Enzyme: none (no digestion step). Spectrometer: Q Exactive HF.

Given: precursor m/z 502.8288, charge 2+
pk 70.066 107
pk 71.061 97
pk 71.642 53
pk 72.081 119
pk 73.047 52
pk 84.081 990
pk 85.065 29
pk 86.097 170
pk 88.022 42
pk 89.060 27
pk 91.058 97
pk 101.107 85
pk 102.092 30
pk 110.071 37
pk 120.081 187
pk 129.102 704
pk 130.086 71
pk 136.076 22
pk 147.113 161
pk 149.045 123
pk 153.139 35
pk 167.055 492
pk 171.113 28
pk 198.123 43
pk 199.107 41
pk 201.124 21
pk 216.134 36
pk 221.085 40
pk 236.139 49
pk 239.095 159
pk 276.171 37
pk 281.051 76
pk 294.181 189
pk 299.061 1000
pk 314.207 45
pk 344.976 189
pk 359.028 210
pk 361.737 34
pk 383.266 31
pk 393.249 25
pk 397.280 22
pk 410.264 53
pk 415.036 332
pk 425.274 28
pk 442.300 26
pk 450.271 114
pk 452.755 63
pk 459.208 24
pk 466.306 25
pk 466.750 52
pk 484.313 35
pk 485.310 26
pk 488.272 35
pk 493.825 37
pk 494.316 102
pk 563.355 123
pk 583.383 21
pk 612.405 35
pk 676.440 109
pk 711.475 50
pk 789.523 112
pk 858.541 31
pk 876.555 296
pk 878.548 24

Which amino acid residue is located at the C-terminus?
K, lysine.

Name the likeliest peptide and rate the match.
KSLLIGVFK [99%]

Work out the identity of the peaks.
147.113 = y1 +K, 294.181 = y2 +F, 393.249 = y3 +V, 450.271 = y4 +G, 563.355 = y5 +I, 676.440 = y6 +L, 789.523 = y7 +L, 876.555 = y8 +S, 216.134 = b2 +KS, 442.300 = b4 +LL, 612.405 = b6 +IG, 711.475 = b7 +V, 858.541 = b8 +F, 129.102 = y1-H2O, 130.086 = y1-NH3, 276.171 = y2-H2O, 198.123 = b2-H2O, 199.107 = b2-NH3, 425.274 = b4-NH3, 101.107 = a1, 493.825 = precursor-H2O^2, 494.316 = precursor-NH3^2, 314.207 = internal SLL, 383.266 = internal LIGV, 397.280 = internal LLIG, 72.081 = immonium V, 84.081 = immonium K-NH3, 86.097 = immonium L/I, 120.081 = immonium F